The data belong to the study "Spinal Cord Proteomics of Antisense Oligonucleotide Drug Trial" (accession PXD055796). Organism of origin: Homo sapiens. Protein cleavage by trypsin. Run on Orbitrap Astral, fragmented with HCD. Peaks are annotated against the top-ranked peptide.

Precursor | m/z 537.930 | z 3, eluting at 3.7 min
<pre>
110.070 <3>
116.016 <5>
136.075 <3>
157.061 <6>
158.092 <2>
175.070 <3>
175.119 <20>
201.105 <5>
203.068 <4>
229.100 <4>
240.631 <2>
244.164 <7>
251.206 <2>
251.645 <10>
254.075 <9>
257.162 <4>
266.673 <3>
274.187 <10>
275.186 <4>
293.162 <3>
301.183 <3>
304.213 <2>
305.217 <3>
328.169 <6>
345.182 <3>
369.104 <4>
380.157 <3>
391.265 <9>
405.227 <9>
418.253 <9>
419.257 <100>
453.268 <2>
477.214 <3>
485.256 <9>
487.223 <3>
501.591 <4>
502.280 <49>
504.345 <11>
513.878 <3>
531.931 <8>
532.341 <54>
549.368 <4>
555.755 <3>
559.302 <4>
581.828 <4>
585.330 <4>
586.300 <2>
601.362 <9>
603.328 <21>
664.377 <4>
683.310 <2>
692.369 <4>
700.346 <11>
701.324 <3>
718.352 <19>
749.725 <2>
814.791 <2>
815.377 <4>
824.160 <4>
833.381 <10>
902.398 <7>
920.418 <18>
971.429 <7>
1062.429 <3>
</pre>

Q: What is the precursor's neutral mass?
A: Take the m/z, subtract 1.00728, multiply what remains by 3, and you get 1610.768 Da.

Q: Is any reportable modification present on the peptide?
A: Yes, the following: a TMTpro tag on the N-terminus and carbamidomethylation on C3.

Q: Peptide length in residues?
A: A total of 11 residues.

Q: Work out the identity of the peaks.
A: 175.119 -> y1 +R | 274.187 -> y2 +V | 405.227 -> y3 +M | 502.280 -> y4 +P | 251.645 -> y4++ | 603.328 -> y5 +T | 718.352 -> y6 +D | 833.381 -> y7 +D | 920.418 -> y8 +S | 419.257 -> b1 +[TMTpro]-N | 532.341 -> b2 +L | 692.369 -> b3 +C[Carbamidomethyl] | 158.092 -> y1-NH3 | 257.162 -> y2-NH3 | 485.256 -> y4-NH3 | 586.300 -> y5-NH3 | 293.162 -> y5-H2O++ | 700.346 -> y6-H2O | 701.324 -> y6-NH3 | 815.377 -> y7-H2O | 902.398 -> y8-H2O | 1062.429 -> y9-H2O | 391.265 -> a1 | 504.345 -> a2 | 664.377 -> a3 | 531.931 -> parent-H2O+++ | 175.070 -> SD-CO internal | 201.105 -> PM-CO internal | 203.068 -> SD internal | 229.100 -> PM internal | 328.169 -> PMV internal

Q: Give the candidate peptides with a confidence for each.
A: [TMTpro]-NLC[Carbamidomethyl]SDDTPMVR, probability 99%